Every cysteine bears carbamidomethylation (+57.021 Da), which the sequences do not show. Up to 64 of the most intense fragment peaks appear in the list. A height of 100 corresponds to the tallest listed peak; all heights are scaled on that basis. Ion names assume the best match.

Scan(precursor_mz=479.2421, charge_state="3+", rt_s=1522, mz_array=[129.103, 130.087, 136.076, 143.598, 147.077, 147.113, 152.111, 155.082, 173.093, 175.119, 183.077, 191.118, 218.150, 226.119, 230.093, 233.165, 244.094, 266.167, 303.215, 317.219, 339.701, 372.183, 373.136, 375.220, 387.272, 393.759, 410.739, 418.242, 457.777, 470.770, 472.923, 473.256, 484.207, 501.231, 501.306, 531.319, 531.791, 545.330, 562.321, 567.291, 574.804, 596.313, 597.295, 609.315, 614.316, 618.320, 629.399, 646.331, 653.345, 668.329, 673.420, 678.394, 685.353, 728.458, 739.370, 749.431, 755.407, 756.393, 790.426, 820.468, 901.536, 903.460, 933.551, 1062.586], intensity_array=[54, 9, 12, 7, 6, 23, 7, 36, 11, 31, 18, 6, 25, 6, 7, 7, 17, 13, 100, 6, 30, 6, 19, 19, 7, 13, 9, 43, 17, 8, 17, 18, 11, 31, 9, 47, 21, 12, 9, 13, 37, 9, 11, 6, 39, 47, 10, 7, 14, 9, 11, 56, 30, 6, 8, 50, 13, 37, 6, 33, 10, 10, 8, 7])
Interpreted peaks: y1 +K 147.113, y2 +A 218.150, y3 +V 317.219, y5 +DL 545.330, y6 +K 673.420, y7 2+ +L 393.759, y8 +D 901.536, y10 2+ +SC 574.804, y11 2+ +S 618.320, y1-H2O 129.103, y1-NH3 130.087, y11-H2O 2+ 609.315, b2-H2O 183.077, a2 173.093
Interpretation: EASSCDLKDLVAK
ID confidence: high, 99%
Other possibilities: none close
Modifications: only the fixed ones; Monoisotopic mass: 1434.7024 Da; Matched intensity: 23%; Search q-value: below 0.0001; Order not fixed by the main ion series: E1-A2, S4-C5, D9-L10
Likely interfering peptide: KNEEIAAFLDKR, charge 3, m/z 478.60; its peaks: y1 175.119, y2 303.215, y3 418.242, b4 501.231, b5 614.316, y5 678.394, b6 685.353, y6 749.431, b7 756.393, y7 820.468, b8 903.460, y8 933.551

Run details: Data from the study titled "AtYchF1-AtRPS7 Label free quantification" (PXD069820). organism=Arabidopsis thaliana. Sample details: material: whole seedlings; time: 11 days old. Proteins were digested with trypsin. Mass spectrometer: Orbitrap Fusion Lumos. Fragmentation method: HCD.